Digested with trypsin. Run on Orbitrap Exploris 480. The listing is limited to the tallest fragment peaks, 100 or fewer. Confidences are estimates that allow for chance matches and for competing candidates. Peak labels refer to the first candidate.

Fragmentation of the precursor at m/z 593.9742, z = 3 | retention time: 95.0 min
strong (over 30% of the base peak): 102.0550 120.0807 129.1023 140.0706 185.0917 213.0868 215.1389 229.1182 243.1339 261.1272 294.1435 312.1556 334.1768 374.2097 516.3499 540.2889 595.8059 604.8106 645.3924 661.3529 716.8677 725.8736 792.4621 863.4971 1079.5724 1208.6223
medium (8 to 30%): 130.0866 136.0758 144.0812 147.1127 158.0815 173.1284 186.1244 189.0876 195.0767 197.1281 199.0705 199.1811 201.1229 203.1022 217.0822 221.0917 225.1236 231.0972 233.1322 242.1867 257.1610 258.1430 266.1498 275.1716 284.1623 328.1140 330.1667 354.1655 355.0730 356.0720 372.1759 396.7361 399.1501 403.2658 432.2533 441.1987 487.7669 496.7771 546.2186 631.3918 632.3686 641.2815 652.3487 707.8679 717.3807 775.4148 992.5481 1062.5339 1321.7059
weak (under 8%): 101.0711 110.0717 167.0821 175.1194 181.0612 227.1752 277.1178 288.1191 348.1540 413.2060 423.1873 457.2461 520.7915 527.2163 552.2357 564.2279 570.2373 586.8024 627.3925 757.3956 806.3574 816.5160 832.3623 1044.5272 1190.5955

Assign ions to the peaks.
147.1127 (y1), 275.1716 (y2), 403.2658 (y3), 516.3499 (y4), 645.3924 (y5), 792.4621 (y6), 396.7361 (y6²⁺), 863.4971 (y7), 432.2533 (y7²⁺), 992.5481 (y8), 496.7771 (y8²⁺), 1079.5724 (y9), 540.2889 (y9²⁺), 1208.6223 (y10), 604.8106 (y10²⁺), 1321.7059 (y11), 661.3529 (y11²⁺), 725.8736 (y12²⁺), 775.4148 (y13²⁺), 231.0972 (b2), 330.1667 (b3), 129.1023 (y1-H2O), 130.0866 (y1-NH3), 257.1610 (y2-H2O), 258.1430 (y2-NH3), 487.7669 (y8-H2O²⁺), 1190.5955 (y10-H2O), 595.8059 (y10-H2O²⁺), 652.3487 (y11-H2O²⁺), 716.8677 (y12-H2O²⁺), 213.0868 (b2-H2O), 312.1556 (b3-H2O), 441.1987 (b4-H2O), 102.0550 (a1), 203.1022 (a2), 173.1284 (int. TV-CO), 189.0876 (int. ES-CO), 199.0705 (int. ES-H2O), 201.1229 (int. TV), 215.1389 (int. EL-CO), 217.0822 (int. ES), 225.1236 (int. EL-H2O), 229.1182 (int. VE), 242.1867 (int. LK), 243.1339 (int. EL), 277.1178 (int. FE), 288.1191 (int. SEA), 348.1540 (int. EAF), 354.1655 (int. ELE-H2O), 372.1759 (int. ELE), 101.0711 (Q immonium), 120.0807 (F immonium)

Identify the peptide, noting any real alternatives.
ETVELESEAFELKQK (confidence 0.99)

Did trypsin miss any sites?
1, on the C-terminal side of K13.